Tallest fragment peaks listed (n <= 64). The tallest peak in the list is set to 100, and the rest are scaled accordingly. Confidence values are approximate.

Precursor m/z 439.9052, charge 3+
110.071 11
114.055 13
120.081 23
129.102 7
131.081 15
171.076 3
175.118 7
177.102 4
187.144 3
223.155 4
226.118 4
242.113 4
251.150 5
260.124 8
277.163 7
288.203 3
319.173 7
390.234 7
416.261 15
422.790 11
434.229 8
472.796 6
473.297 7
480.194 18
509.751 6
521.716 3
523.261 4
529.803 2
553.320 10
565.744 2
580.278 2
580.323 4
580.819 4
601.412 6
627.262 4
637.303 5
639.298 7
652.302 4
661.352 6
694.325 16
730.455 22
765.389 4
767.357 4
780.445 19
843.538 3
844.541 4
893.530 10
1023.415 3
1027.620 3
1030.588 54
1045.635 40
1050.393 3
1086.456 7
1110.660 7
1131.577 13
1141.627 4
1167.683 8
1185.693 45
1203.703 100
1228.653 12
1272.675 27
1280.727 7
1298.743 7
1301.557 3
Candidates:
#1 (cam)-TEHINIHQLR [toss-up]
#2 TEH(cam)INIHQLR [long shot]
#3 TE(cam)HINIHQLR [long shot]
Localization is not certain.
Annotation (first sequence): {"175.118": "y1", "288.203": "y2", "416.261": "y3", "553.320": "y4", "277.163": "y4^2", "780.445": "y6", "893.530": "y7", "1030.588": "y8", "580.323": "y9^2", "652.302": "b5", "765.389": "b6", "1141.627": "y9-H2O", "131.081": "a1", "260.124": "a2", "434.229": "precursor-NH3^3", "110.071": "immonium H"}

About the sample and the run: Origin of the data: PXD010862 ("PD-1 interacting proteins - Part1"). Sample species: Mus musculus. Recorded for this sample: material: CD4+ effector T cells; extract: Strep-Tactin affinity purification of PD-1 complexes. The proteins were cleaved with trypsin. The measurements were made on Orbitrap Fusion Lumos. Processing: isotope clusters collapsed and converted to charge 1; other peaks left as measured.